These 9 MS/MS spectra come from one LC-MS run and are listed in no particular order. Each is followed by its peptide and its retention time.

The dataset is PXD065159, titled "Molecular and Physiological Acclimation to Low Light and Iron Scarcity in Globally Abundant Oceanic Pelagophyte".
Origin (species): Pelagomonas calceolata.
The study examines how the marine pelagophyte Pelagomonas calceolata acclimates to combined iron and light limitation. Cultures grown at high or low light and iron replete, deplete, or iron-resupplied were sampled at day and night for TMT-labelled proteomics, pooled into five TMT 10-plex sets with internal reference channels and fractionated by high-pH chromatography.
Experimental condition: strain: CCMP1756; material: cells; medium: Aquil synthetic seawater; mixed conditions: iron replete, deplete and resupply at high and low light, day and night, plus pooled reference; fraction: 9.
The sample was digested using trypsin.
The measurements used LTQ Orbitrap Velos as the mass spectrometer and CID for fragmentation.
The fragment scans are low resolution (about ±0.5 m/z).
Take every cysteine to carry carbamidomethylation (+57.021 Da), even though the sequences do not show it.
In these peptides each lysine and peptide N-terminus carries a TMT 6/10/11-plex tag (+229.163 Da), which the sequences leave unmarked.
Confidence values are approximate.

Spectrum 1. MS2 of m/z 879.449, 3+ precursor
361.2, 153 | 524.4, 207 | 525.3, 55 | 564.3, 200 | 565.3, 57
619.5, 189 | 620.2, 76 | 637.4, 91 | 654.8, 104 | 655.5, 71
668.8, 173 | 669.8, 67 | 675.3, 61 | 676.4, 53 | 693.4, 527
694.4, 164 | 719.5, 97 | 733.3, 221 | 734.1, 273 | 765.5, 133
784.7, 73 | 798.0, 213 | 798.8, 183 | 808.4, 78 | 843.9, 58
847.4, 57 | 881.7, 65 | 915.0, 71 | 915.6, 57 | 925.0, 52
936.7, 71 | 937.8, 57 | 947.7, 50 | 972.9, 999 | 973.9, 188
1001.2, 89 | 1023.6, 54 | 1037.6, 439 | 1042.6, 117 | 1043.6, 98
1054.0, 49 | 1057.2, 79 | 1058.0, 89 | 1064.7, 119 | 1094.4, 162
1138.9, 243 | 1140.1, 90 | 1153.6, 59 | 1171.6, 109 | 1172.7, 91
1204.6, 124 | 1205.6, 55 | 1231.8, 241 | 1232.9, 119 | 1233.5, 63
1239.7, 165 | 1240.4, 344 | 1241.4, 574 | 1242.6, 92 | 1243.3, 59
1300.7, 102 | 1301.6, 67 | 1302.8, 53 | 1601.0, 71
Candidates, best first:
1. MYIQDKVEEYADEIFER: high, 99%
Peak assignments:
361.2 → b1+
524.4 → b2+
525.3 → b2+ isotope
564.3 → y4+
565.3 → y4+ isotope
619.5 → b6++ or b3-H2O+
637.4 → b3+
668.8 → b7++
675.3 → y5-H2O+
693.4 → y5+
694.4 → y5+ isotope
733.3 → b8++
765.5 → b4+
798.0 → b9++
808.4 → y6+
915.0 → b11++
936.7 → y13++
972.9 → b12++
1042.6 → y8+
1043.6 → y8+ isotope
1057.2 → y15++
1138.9 → y16++
1153.6 → y9-H2O+
1171.6 → y9+
1172.7 → y9+ isotope
1231.8 → b16++
1300.7 → y10+
1301.6 → y10+ isotope
Recorded at 73.3 min

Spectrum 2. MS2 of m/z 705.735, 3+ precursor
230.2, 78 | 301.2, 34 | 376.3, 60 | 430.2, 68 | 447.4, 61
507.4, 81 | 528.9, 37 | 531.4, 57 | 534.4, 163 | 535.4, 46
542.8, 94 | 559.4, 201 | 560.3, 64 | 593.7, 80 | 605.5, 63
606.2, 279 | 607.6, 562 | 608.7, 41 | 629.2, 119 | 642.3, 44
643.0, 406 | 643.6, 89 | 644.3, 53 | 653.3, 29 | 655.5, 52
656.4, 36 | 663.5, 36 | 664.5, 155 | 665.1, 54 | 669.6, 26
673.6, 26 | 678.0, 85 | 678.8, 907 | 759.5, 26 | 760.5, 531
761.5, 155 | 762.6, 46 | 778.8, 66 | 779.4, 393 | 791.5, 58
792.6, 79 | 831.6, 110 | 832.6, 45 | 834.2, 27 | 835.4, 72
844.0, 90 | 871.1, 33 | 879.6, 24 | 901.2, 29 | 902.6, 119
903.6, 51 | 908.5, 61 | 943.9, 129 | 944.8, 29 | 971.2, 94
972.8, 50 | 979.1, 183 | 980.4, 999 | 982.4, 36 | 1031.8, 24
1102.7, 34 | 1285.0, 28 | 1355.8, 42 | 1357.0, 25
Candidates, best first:
1. AEEPKAEAAPESAK: high, 99%
Peak assignments:
301.2 → b1+
376.3 → y1+
430.2 → b2+
447.4 → y2+
507.4 → b5++ or y8-H2O++
531.4 → a3+
534.4 → y3+
535.4 → y3+ isotope
542.8 → b6++ or y9-H2O++
559.4 → b3+
560.3 → b3+ isotope
607.6 → b7++
643.0 → b8++
663.5 → y4+
678.8 → b9++
760.5 → y5+
761.5 → y5+ isotope
779.4 → y11++
791.5 → b11++
831.6 → y6+
832.6 → y6+ isotope
902.6 → y7+
903.6 → y7+ isotope
1102.7 → y9+
1355.8 → b9+
Recorded at 32.5 min

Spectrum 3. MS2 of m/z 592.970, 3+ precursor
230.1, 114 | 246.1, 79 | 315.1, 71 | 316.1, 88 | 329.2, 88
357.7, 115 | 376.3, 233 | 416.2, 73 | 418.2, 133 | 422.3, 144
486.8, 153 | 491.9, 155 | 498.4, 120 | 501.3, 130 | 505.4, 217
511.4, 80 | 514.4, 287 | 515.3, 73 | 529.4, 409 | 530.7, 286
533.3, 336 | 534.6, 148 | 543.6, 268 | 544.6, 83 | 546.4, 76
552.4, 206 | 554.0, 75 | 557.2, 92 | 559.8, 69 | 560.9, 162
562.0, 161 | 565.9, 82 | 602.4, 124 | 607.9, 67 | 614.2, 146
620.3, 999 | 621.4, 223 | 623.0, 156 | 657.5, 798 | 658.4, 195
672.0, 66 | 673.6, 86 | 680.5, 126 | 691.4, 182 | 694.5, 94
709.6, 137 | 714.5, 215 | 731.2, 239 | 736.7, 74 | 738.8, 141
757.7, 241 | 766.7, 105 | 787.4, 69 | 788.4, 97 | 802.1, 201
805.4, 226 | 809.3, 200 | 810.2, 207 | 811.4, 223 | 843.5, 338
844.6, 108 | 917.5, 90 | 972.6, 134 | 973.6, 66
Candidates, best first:
1. VSIQGEENASDTAAR: high, 99%
Peak assignments:
246.1 → y2+
329.2 → b1+
416.2 → b2+
418.2 → y4+
486.8 → b7++
511.4 → b3-H2O+
529.4 → b3+
533.3 → y5+
560.9 → y11++
620.3 → y6+
621.4 → y6+ isotope
623.0 → b10++
657.5 → b4+
658.4 → b4+ isotope
680.5 → b11++
691.4 → y7+
714.5 → b5+
731.2 → b12++
766.7 → b13++
787.4 → y8-H2O+
788.4 → y8-NH3+
802.1 → b14++
805.4 → y8+
843.5 → b6+
844.6 → b6+ isotope
917.5 → y9-NH3+
972.6 → b7+
973.6 → b7+ isotope
Recorded at 37.3 min

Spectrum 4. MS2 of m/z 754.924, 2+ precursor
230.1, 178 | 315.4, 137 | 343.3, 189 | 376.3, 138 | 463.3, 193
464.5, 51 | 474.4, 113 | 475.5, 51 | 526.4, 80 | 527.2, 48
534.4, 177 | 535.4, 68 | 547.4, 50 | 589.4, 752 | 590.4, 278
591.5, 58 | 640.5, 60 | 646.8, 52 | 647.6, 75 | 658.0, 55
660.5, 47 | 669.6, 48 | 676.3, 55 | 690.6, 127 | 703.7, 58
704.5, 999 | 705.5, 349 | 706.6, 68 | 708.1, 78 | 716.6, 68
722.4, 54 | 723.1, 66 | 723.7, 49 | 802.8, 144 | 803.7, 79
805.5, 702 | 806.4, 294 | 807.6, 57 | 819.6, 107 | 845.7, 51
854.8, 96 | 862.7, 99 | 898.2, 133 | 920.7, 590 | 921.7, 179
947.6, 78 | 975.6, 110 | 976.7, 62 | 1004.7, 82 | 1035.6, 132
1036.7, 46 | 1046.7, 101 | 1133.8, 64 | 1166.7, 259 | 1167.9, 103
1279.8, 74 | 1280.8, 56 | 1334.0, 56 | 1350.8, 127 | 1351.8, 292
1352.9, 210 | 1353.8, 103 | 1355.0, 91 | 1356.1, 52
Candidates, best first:
1. IMDTDGLASK: high, 99%
Peak assignments:
315.4 → a1+
343.3 → b1+
376.3 → y1+
463.3 → y2+
474.4 → b2+
534.4 → y3+
535.4 → y3+ isotope
589.4 → b3+
590.4 → b3+ isotope
647.6 → y4+
690.6 → b4+
704.5 → y5+
705.5 → y5+ isotope
805.5 → b5+
806.4 → b5+ isotope
819.6 → y6+
920.7 → y7+
921.7 → y7+ isotope
947.6 → a7+
975.6 → b7+
976.7 → b7+ isotope
1035.6 → y8+
1036.7 → y8+ isotope
1046.7 → b8+
1166.7 → y9+
1167.9 → y9+ isotope
Recorded at 49.8 min

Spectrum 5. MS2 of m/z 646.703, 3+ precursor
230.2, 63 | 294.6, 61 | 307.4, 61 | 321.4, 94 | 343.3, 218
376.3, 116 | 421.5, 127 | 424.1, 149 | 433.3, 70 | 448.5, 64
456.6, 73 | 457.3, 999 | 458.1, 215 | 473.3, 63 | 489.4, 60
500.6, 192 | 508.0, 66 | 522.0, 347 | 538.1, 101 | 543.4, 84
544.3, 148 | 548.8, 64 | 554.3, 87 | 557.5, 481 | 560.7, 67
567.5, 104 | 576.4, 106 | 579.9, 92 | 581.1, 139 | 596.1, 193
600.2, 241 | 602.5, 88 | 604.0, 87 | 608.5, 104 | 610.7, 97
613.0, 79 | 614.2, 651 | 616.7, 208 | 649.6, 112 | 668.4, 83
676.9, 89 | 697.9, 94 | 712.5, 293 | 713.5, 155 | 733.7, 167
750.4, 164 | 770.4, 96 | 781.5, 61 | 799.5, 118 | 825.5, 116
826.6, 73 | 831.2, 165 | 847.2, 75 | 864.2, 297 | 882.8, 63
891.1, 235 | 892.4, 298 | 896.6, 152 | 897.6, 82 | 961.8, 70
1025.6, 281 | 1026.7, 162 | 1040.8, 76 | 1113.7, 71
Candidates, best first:
1. AIRDIDEALAPALNAR: high, 99%
Peak assignments:
321.4 → y6++
343.3 → b4++ or y3-NH3+
457.3 → b6++
473.3 → y4+
522.0 → b7++
544.3 → y5+
557.5 → b8++
614.2 → b9++
649.6 → b10++
668.4 → b4-NH3+
697.9 → b11++
712.5 → y7+
713.5 → y7+ isotope
733.7 → b12++
825.5 → y8+
826.6 → y8+ isotope
847.2 → b14++
882.8 → b15++
896.6 → y9+
897.6 → y9+ isotope
1025.6 → y10+
1026.7 → y10+ isotope
1113.7 → b8+
Recorded at 59.4 min

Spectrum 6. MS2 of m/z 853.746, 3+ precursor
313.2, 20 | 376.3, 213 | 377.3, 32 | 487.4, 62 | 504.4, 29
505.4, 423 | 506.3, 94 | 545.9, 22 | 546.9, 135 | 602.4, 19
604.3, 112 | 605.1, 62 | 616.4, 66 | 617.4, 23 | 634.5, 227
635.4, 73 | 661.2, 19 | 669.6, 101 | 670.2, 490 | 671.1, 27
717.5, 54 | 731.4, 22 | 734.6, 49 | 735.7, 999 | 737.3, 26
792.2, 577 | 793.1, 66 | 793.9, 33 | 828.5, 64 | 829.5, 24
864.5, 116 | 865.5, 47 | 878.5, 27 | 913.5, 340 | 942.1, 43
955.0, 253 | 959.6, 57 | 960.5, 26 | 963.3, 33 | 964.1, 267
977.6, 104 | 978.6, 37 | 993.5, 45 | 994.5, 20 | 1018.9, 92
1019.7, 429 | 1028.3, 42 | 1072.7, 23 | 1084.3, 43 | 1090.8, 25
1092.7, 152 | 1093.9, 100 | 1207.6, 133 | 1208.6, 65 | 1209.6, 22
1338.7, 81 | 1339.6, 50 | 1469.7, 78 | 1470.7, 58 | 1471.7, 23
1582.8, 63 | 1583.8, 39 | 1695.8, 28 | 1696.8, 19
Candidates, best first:
1. AADEDFDVDMMLLETEEK: high, 99%
Peak assignments:
376.3 → y1+
377.3 → y1+ isotope
505.4 → y2+
506.3 → y2+ isotope
545.9 → y7++
546.9 → b8++
604.3 → b9++
634.5 → y3+
635.4 → y3+ isotope
670.2 → b10++
717.5 → y4-H2O+
731.4 → b5+
734.6 → y10++
735.7 → b11++
792.2 → b12++
864.5 → y5+
865.5 → y5+ isotope
878.5 → b6+
959.6 → y6-H2O+
977.6 → y6+
978.6 → y6+ isotope
993.5 → b7+
994.5 → b7+ isotope
1018.9 → b16-H2O++
1072.7 → y7-H2O+
1090.8 → y7+
1092.7 → b8+ or b17++
1207.6 → b9+
1208.6 → b9+ isotope
1338.7 → b10+
1339.6 → b10+ isotope
1469.7 → b11+
1470.7 → b11+ isotope
1582.8 → b12+
1583.8 → b12+ isotope
1695.8 → b13+
1696.8 → b13+ isotope
Recorded at 71.0 min

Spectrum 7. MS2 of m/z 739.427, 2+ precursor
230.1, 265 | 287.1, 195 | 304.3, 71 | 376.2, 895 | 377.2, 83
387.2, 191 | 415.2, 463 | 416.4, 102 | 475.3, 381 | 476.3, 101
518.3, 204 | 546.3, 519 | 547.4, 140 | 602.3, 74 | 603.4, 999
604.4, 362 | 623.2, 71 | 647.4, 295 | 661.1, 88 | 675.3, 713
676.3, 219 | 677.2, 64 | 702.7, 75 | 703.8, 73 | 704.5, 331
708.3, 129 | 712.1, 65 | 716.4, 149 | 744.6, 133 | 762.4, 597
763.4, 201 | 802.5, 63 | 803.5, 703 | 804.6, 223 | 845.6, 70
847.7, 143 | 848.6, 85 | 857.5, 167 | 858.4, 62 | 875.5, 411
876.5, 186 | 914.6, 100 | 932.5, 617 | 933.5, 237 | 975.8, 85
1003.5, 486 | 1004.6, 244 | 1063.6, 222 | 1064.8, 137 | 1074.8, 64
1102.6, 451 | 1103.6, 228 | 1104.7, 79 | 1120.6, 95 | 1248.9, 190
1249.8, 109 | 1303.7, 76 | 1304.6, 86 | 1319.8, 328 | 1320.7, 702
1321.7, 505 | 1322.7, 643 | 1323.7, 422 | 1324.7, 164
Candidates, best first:
1. GQMESIGAVK: high, 99%
Peak assignments:
287.1 → b1+
376.2 → y1+
377.2 → y1+ isotope
387.2 → a2+
415.2 → b2+
416.4 → b2+ isotope
475.3 → y2+
476.3 → y2+ isotope
518.3 → a3+
546.3 → y3+
547.4 → y3+ isotope
603.4 → y4+
604.4 → y4+ isotope
647.4 → a4+
675.3 → b4+
676.3 → b4+ isotope
716.4 → y5+
762.4 → b5+
763.4 → b5+ isotope
803.5 → y6+
804.6 → y6+ isotope
857.5 → b6-H2O+
875.5 → b6+
876.5 → b6+ isotope
932.5 → y7+
933.5 → y7+ isotope
1003.5 → b8+
1004.6 → b8+ isotope
1063.6 → y8+
1064.8 → y8+ isotope
1102.6 → b9+
1103.6 → b9+ isotope
Recorded at 43.7 min

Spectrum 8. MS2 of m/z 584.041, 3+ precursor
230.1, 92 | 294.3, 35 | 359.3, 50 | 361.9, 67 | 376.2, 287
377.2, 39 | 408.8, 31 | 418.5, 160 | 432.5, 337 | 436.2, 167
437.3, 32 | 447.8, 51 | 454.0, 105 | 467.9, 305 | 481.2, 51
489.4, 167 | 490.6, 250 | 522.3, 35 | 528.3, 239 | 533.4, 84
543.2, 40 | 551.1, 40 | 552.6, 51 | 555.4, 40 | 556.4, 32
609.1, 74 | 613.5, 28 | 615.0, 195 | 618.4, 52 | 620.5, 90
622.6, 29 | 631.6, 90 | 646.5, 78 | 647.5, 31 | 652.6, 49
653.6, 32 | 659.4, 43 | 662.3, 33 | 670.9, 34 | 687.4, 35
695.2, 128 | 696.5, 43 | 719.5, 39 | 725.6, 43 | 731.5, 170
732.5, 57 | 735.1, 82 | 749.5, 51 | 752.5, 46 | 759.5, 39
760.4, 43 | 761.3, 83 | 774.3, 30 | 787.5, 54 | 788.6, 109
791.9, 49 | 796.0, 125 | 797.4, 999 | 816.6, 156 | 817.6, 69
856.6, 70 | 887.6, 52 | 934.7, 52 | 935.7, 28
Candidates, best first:
1. KYLAPTELK: high, 99%
Peak assignments:
376.2 → y1+ or b2++
408.8 → y5++
432.5 → b3++
467.9 → b4++
489.4 → y2+
618.4 → y3+
631.6 → b7++
719.5 → y4+
816.6 → y5+
817.6 → y5+ isotope
887.6 → y6+
934.7 → b4+
935.7 → b4+ isotope
Recorded at 45.8 min

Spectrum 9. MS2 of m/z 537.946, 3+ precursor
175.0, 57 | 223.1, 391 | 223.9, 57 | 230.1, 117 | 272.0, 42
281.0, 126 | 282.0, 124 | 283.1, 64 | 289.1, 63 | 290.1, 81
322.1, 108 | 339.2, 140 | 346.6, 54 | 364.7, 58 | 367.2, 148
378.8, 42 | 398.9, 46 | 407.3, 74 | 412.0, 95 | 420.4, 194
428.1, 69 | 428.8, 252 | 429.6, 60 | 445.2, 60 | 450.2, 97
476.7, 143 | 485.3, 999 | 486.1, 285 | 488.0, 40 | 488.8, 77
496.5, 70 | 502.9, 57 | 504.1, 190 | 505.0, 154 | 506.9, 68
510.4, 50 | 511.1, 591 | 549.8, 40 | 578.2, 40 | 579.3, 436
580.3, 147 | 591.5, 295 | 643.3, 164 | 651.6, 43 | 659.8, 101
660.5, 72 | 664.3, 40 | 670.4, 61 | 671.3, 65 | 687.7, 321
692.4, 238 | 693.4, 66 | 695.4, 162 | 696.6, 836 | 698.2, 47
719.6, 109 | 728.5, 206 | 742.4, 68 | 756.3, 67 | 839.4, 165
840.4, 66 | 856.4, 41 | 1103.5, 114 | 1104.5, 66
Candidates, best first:
1. HM[+15.9949]EIPAQDRNR: high, 99%
Peak assignments:
175.0 → y1+
223.1 → y3++
281.0 → y4++
289.1 → y2+
322.1 → b3++
339.2 → a1+
367.2 → b1+
378.8 → b4++
428.8 → y7++
445.2 → y3+
485.3 → y8++
549.8 → y9++
643.3 → b3+
670.4 → y5-H2O+
671.3 → y5-NH3+
719.6 → b10++
728.5 → a4+
756.3 → b4+
839.4 → y7-NH3+
840.4 → y7-NH3+ isotope
856.4 → y7+
Recorded at 13.5 min